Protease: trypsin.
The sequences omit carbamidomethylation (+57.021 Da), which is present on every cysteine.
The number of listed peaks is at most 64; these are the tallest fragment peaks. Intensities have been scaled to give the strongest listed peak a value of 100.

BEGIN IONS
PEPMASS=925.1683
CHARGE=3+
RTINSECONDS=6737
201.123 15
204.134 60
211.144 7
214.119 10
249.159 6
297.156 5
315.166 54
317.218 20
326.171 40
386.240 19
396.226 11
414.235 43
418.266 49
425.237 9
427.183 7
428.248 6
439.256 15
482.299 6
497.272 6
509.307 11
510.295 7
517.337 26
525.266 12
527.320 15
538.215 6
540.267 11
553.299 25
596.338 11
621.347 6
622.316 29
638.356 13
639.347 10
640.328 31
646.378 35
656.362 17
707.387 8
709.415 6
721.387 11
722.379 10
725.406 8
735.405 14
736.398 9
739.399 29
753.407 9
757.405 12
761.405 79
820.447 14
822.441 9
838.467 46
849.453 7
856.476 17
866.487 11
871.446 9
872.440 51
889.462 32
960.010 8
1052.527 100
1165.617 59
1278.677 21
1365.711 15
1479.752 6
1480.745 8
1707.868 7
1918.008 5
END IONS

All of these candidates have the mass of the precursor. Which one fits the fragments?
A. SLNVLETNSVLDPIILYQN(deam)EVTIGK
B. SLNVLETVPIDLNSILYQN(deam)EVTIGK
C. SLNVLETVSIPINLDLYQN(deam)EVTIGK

It's B: SLNVLETVPIDLNSILYQN(deam)EVTIGK. b and y ions matched to peaks: 17 for A, 21 for B and 17 for C.

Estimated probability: 99%
Peak annotations: 204.134 y_2 | 317.218 y_3 | 418.266 y_4 | 517.337 y_5 | 646.378 y_6 | 761.405 y_7 | 889.462 y_8 | 1052.527 y_9 | 1165.617 y_10 | 1278.677 y_11 | 1365.711 y_12 | 1479.752 y_13 | 1707.868 y_15 | 1918.008 y_17 | 820.447 y_22+++ | 201.123 b_2 | 315.166 b_3 | 414.235 b_4 | 527.320 b_5 | 656.362 b_6 | 757.405 b_7 | 856.476 b_8 | 871.446 y_8-H2O | 872.440 y_8-NH3 | 297.156 b_3-H2O | 396.226 b_4-H2O | 509.307 b_5-H2O | 510.295 b_5-NH3 | 638.356 b_6-H2O | 639.347 b_6-NH3 | 739.399 b_7-H2O | 838.467 b_8-H2O | 386.240 a_4 | 211.144 internal PI | 214.119 internal NV | 326.171 internal PID | 425.237 internal VPID | 428.248 internal LNSI | 439.256 internal PIDL | 553.299 internal PIDLN | 640.328 internal PIDLNS | 1480.745 y_13 iso1